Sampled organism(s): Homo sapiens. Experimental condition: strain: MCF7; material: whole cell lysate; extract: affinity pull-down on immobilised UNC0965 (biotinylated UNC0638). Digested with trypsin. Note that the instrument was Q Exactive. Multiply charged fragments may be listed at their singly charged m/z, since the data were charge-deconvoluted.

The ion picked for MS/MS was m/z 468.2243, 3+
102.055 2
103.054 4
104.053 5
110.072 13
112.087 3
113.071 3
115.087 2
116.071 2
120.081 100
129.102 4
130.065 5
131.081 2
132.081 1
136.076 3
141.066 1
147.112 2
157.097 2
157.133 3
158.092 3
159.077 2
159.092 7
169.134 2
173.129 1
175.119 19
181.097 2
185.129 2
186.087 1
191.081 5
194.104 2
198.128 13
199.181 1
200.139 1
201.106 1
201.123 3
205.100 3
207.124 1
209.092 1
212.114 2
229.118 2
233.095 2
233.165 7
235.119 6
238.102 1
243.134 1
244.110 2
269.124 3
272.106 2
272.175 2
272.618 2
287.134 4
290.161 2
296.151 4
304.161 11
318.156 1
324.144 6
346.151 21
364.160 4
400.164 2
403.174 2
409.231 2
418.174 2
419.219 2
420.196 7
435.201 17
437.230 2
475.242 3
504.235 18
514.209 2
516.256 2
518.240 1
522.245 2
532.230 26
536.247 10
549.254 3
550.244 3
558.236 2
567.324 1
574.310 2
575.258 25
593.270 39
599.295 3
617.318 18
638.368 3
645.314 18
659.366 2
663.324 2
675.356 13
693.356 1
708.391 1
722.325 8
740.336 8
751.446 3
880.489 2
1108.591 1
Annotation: [(175.119, "y1"), (304.161, "y2"), (435.201, "y3"), (536.247, "y4"), (593.270, "y5"), (740.336, "y6"), (364.160, "b3"), (550.244, "b4"), (663.324, "b5"), (158.092, "y1-17"), (287.134, "y2-17"), (418.174, "y3-17"), (518.240, "y4-18"), (575.258, "y5-18"), (722.325, "y6-18"), (209.092, "b2-18"), (346.151, "b3-18"), (532.230, "b4-18"), (645.314, "b5-18"), (102.055, "a1"), (522.245, "a4"), (131.081, "internal GT-28"), (141.066, "internal GT-18"), (159.077, "internal GT"), (205.100, "internal TM-28"), (207.124, "internal PH-28"), (233.095, "internal TM"), (235.119, "internal PH"), (296.151, "internal HW-28"), (324.144, "internal HW"), (437.230, "internal HWL"), (104.053, "immonium M"), (110.072, "immonium H"), (112.087, "immonium R-17"), (120.081, "immonium F"), (159.092, "immonium W")]
First choice: EPHWLFGTMER
ID confidence: 0.99
Monoisotopic mass: 1401.6500 Da; Precursor mass error: +0.8 ppm; Explained intensity: 67%; Source protein: Choline/ethanolamine kinase (CHKB, Q9Y259); Position in protein: 184-194; Species: Homo sapiens; Order taken from the database: E1-H3